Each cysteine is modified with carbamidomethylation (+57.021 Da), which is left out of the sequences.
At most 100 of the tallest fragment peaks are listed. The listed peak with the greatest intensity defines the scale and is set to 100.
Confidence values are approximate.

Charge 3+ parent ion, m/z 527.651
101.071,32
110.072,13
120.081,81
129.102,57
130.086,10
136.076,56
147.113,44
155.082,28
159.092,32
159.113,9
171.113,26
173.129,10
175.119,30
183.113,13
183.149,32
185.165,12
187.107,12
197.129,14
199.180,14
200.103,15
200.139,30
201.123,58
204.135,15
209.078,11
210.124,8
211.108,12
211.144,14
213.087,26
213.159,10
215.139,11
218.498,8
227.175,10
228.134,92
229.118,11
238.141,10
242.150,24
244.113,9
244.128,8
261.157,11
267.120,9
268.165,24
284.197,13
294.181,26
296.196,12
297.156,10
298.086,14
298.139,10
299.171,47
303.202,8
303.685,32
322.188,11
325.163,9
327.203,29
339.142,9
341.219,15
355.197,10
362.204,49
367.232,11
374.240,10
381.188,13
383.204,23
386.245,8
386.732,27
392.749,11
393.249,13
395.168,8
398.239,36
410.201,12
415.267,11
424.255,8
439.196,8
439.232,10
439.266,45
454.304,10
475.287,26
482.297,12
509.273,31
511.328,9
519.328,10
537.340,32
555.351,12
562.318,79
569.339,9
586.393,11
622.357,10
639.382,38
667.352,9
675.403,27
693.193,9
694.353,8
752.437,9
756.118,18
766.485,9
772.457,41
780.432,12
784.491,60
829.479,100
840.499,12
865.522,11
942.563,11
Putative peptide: VQVAQILGPLSITNK
Match probability: 99%
Next best: n/a
Modifications: none
Elemental formula: C71H125N19O21
Calculated mass: 1579.9297 Da
Intensity explained: 42%
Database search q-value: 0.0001
Source protein: Ubiquitin-associated domain-containing protein 2 (UBAC2, Q8NBM4)
Protein's organism: Homo sapiens
Precursor neutral mass: 1579.931 Da
Peaks accounted for: {"101.071": "Q immonium", "129.102": "y1-H2O", "130.086": "y1-NH3", "147.113": "y1", "200.139": "a2", "210.124": "b2-H2O", "211.108": "b2-NH3", "228.134": "b2", "244.128": "y2-NH3", "261.157": "y2", "268.165": "LGP internal", "284.197": "ILG internal", "299.171": "QVA internal", "327.203": "b3", "355.197": "GPLS internal", "362.204": "y3", "386.732": "y7^2", "398.239": "b4", "475.287": "y4", "509.273": "b5-NH3", "562.318": "y5", "622.357": "b6-NH3", "639.382": "b6", "675.403": "y6", "772.457": "y7", "829.479": "y8", "942.563": "y9"}

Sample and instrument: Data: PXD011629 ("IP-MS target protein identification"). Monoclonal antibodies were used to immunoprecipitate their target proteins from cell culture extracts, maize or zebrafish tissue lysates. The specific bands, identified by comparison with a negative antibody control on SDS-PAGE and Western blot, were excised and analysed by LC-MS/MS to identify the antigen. Sample conditions: material: SDS-PAGE gel band of immunoprecipitate; treatment: immunoprecipitation with monoclonal antibody; extract: antibody pull-down, in-gel digest. Enzyme: trypsin. Note that fragmentation was by HCD.